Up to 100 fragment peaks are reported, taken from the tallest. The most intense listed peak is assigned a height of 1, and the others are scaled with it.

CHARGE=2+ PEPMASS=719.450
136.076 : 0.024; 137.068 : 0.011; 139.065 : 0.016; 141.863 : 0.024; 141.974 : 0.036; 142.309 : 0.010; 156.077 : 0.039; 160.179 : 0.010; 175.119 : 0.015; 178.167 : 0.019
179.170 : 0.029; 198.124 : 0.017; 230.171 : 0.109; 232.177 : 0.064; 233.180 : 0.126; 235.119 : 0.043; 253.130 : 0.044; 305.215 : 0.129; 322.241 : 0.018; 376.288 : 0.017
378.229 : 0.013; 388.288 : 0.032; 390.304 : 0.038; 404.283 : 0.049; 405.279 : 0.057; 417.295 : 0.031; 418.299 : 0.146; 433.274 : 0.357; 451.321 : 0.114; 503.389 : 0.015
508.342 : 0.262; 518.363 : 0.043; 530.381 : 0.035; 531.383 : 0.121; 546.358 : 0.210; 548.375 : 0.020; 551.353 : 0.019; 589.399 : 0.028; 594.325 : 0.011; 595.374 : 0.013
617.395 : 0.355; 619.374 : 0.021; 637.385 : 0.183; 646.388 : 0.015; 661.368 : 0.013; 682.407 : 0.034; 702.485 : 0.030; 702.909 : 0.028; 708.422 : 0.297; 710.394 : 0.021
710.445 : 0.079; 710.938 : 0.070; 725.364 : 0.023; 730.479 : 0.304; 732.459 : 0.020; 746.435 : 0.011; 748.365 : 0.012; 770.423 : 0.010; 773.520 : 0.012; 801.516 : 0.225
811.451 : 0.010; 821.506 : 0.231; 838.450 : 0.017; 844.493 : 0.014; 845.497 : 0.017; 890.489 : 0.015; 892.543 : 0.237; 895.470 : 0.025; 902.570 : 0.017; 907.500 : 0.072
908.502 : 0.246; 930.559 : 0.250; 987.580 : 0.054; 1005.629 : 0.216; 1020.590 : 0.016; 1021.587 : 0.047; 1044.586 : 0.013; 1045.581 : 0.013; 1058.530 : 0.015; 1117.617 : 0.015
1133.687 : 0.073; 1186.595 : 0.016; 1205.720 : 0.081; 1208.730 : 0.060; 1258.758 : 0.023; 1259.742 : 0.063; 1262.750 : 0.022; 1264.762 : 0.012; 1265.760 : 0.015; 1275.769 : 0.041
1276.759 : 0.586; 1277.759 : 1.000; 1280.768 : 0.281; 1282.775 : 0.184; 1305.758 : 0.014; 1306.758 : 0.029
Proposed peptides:
#1 (+304.21)-QLALAEGK(+304.21)	99%
Elemental formula: C52[13C]14H114N12[15N]4O18
Bond coverage: 7 of 7
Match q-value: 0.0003
Source protein: Methionine--tRNA ligase, cytoplasmic (Mars1, Q68FL6)
Protein's organism: Mus musculus
Observed mass: 1436.885 Da
Matched peaks: 305.215 (tag ion), 405.279 (a1), 433.274 (b1), 451.321 (y1), 508.342 (y2), 518.363 (a2), 546.358 (b2), 589.399 (a3), 617.395 (b3), 619.374 (y3-H2O), 637.385 (y3), 702.485 (a4), 708.422 (y4), 710.445 (parent-H2O^2), 710.938 (parent-NH3^2), 730.479 (b4), 773.520 (a5), 801.516 (b5), 821.506 (y5), 892.543 (y6), 902.570 (a6), 930.559 (b6), 987.580 (b7), 1005.629 (y7)

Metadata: Sample from Mus musculus. Conditions of this sample: extract: streptavidin-enriched biotinylated proteins; fraction: fraction 7. The sample was digested using trypsin. Spectra were acquired by HCD fragmentation.